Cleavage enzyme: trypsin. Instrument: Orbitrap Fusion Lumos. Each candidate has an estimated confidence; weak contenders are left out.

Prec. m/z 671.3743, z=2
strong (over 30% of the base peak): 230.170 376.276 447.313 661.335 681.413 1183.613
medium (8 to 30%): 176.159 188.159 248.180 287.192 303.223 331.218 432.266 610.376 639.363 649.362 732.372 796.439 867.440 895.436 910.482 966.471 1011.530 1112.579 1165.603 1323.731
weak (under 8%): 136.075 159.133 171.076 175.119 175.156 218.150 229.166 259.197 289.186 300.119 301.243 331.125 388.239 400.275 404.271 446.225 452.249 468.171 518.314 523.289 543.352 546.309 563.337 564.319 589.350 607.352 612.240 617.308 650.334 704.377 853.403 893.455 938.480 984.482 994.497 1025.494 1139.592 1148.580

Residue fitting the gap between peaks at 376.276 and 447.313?
Measured gap 71.037 versus residue mass 71.037: a match to alanine (A).

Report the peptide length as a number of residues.
8 residues long.

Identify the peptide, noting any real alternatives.
(tmt)-TTNDAYAK(tmt), 0.99

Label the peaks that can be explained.
136.075 [immonium Y]; 230.170 [tag ion]; 303.223 [a1]; 331.125 [int TND]; 331.218 [b1]; 376.276 [y1]; 404.271 [a2]; 432.266 [b2]; 447.313 [y2]; 518.314 [a3]; 546.309 [b3]; 610.376 [y3]; 661.335 [b4]; 681.413 [y4]; 704.377 [a5]; 732.372 [b5]; 796.439 [y5]; 867.440 [a6]; 893.455 [y6-NH3]; 895.436 [b6]; 910.482 [y6]; 938.480 [a7]; 966.471 [b7]; 994.497 [y7-NH3]; 1011.530 [y7]